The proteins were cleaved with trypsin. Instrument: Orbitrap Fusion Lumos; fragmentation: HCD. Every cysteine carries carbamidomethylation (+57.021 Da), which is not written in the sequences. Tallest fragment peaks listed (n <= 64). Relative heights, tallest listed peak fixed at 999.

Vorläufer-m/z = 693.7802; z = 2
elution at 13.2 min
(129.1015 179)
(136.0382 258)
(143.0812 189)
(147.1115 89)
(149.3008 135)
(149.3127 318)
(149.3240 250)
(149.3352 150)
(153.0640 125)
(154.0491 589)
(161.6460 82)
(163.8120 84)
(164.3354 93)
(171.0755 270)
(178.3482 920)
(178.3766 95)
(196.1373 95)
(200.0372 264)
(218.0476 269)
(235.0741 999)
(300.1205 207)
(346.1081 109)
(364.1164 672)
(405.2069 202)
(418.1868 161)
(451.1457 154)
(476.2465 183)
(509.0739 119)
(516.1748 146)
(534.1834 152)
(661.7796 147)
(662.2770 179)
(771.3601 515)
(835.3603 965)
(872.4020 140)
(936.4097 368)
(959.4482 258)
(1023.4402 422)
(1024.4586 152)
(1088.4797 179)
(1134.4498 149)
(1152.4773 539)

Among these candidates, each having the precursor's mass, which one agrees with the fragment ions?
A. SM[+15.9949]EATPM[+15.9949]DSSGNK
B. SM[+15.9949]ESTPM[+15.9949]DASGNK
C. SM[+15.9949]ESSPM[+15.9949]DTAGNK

SM[+15.9949]ESTPM[+15.9949]DASGNK, candidate B.

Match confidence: firm, 99%
Assignments:
  147.1115 y1
  405.2069 y4
  476.2465 y5
  835.3603 y8
  418.1868 y8²⁺
  936.4097 y9
  1023.4402 y10
  1152.4773 y11
  235.0741 b2
  364.1164 b3
  451.1457 b4
  129.1015 y1-H2O
  771.3601 y8-CH4SO
  1088.4797 y11-CH4SO
  171.0755 b2-CH4SO
  300.1205 b3-CH4SO
  346.1081 b3-H2O
  534.1834 b5-H2O
  661.7796 parent-CH4SO²⁺
  662.2770 parent-CH4SO²⁺+i